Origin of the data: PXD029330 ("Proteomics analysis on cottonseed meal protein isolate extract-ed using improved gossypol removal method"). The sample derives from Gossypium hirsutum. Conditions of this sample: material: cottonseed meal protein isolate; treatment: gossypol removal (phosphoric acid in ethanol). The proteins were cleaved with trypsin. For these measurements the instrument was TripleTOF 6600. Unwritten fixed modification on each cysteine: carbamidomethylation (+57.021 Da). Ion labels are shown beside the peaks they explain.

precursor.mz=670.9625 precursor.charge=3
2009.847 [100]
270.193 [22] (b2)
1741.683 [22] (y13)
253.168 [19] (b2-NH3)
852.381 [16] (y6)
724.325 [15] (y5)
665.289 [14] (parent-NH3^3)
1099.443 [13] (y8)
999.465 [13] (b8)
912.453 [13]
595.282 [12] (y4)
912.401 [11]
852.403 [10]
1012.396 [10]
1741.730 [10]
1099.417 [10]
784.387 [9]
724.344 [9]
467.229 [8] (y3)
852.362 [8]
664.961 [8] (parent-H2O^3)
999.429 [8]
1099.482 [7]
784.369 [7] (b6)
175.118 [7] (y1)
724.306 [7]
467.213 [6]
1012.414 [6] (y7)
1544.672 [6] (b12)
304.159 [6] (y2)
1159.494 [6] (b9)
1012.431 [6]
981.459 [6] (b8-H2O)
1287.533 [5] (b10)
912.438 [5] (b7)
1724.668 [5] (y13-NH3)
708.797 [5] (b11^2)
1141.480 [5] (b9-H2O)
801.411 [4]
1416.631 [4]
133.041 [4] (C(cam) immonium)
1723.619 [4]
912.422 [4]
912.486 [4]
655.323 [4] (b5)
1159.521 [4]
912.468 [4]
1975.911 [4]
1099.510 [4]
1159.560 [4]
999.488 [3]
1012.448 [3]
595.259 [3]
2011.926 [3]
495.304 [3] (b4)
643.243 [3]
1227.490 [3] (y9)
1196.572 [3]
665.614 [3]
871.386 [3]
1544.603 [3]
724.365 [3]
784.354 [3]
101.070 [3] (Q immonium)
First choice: LRPQCEQSCQEQYER
Confidence: confident, 99%
Elemental formula: C80H127N27O30S2
Theoretical neutral mass: 2009.8684 Da
Mass error: -1.3 ppm
Cleavages seen: 12 of 14
Precursor neutral mass: 2009.866 Da